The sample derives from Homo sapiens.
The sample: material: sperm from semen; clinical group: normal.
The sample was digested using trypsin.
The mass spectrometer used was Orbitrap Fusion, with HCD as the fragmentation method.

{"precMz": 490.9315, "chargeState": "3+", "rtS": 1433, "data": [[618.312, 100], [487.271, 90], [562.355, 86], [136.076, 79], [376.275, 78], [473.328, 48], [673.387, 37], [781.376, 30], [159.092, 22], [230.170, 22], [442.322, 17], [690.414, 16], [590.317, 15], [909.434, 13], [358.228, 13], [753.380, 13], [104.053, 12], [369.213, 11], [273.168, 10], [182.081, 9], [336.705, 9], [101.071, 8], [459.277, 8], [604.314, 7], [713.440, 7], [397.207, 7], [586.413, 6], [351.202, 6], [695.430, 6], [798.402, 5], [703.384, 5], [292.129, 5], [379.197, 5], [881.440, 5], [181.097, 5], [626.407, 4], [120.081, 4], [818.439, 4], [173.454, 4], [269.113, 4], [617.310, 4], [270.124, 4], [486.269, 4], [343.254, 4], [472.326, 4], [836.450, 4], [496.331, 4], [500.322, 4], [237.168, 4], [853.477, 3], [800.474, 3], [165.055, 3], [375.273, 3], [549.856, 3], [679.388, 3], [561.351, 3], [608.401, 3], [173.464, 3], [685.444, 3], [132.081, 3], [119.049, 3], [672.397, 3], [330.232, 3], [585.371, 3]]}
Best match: [+229.1629]-QEMYQWK[+229.1629]
Certainty: 0.99
Mods: a TMT 6/10/11-plex tag on the N-terminus and a TMT 6/10/11-plex tag on K7
Precursor error: -1.1 ppm
Share of listed intensity explained: 73%
Taxon: Homo sapiens
Precursor neutral mass: 1469.773 Da
Identified fragments:
m/z 376.275: y1
m/z 562.355: y2
m/z 690.414: y3
m/z 853.477: y4
m/z 358.228: b1
m/z 487.271: b2
m/z 618.312: b3
m/z 781.376: b4
m/z 909.434: b5
m/z 273.168: y2-NH3(2+)
m/z 673.387: y3-NH3
m/z 836.450: y4-NH3
m/z 330.232: a1
m/z 459.277: a2
m/z 590.317: a3
m/z 753.380: a4
m/z 881.440: a5
m/z 292.129: internal-YQ
m/z 101.071: immonium Q
m/z 104.053: immonium M
m/z 136.076: immonium Y
m/z 159.092: immonium W
m/z 230.170: intact tag